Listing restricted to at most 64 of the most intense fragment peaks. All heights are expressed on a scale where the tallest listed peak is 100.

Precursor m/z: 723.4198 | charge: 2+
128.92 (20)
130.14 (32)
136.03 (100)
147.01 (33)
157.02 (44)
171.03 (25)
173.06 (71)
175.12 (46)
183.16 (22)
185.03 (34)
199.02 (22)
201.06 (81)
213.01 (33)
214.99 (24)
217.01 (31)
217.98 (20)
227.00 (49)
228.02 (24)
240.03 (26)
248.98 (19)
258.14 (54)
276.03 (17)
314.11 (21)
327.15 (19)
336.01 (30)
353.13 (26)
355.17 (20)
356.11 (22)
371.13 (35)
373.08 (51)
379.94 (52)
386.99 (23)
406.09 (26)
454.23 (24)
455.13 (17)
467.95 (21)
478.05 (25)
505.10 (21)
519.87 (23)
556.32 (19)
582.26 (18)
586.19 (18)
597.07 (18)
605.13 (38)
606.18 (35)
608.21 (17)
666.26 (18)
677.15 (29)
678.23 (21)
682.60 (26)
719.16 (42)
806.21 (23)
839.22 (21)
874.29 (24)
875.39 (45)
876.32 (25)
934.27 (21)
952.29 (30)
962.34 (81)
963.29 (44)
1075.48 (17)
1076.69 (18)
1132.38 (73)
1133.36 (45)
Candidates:
#1 SLIGLSGVLTVGSSR: almost certain, 99%
Mods: none | Theoretical neutral mass: 1444.8249 Da | Precursor mass error: +0.1 ppm | Matched intensity: 37% | From protein: Stabilin-1 (STAB1, Q9NY15)
Fragment annotation: y1 175.12; y4 406.09; y5 505.10; y7 719.16; y9 875.39; y10 962.34; y11 1075.48; y12 1132.38; b2 201.06; b3 314.11; b4 371.13; y1-H2O 157.02; b2-H2O 183.16; b4-H2O 353.13; a2 173.06; y9 isotope 876.32; y10 isotope 963.29; y12 isotope 1133.36

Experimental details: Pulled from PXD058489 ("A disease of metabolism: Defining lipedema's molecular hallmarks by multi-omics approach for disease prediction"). The sample was taken from Homo sapiens. The protease here was trypsin. MS instrument: Orbitrap Fusion Lumos. Fragment masses are of low resolution, good to about 0.5 m/z.